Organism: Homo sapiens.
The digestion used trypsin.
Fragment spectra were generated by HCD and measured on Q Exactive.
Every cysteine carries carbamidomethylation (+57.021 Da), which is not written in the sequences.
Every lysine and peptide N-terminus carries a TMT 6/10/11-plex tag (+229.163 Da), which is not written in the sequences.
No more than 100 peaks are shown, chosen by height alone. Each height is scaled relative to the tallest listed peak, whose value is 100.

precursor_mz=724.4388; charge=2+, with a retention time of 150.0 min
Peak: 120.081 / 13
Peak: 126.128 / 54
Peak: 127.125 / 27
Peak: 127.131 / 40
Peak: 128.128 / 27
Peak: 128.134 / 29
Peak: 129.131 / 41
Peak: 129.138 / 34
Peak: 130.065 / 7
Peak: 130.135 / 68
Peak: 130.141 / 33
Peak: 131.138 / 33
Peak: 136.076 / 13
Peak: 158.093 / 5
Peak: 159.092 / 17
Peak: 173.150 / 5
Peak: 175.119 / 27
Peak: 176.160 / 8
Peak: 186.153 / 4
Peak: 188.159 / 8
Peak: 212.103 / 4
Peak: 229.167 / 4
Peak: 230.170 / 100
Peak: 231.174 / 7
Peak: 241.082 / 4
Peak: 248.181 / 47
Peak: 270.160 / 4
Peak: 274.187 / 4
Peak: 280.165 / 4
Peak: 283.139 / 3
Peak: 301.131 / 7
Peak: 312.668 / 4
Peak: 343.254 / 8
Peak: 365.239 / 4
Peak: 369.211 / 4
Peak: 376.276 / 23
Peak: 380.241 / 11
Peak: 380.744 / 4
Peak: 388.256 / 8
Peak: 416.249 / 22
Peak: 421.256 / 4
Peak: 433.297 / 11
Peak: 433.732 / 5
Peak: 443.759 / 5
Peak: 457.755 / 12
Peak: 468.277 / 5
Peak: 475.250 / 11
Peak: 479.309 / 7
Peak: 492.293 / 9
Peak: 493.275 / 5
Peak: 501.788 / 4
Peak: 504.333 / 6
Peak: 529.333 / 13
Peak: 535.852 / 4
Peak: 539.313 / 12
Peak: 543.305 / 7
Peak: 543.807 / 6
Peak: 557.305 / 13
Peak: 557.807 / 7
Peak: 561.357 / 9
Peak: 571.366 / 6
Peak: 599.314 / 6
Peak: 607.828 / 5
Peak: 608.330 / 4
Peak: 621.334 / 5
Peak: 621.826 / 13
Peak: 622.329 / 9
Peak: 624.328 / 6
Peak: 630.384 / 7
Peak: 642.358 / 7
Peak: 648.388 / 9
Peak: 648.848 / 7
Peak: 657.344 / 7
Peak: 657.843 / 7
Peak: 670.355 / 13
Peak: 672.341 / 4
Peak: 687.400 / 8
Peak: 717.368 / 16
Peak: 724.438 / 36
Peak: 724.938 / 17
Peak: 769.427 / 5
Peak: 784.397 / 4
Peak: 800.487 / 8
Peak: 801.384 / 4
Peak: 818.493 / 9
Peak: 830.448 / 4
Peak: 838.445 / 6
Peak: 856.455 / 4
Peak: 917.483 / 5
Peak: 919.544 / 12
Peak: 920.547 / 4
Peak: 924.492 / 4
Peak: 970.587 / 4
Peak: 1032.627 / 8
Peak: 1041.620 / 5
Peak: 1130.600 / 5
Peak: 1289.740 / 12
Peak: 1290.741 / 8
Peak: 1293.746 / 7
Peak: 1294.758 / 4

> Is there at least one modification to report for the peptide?
No, none.

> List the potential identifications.
WLTGLSGAGK 99%

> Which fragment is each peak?
ion	m/z
reporter ion	126.128
reporter ion	127.125
reporter ion	127.131
reporter ion	128.128
reporter ion	128.134
reporter ion	129.131
reporter ion	129.138
reporter ion	130.135
reporter ion	130.141
reporter ion	131.138
imm(W)	159.092
tag ion	230.170
tag ion isotope	231.174
y1	376.276
a1	388.256
b1	416.249
y2	433.297
y3	504.333
b2	529.333
y4	561.357
b3	630.384
y5	648.388
b4	687.400
p(2+)	724.438
p(2+) isotope	724.938
b5	800.487
y7	818.493
y8	919.544
y8 isotope	920.547
y9	1032.627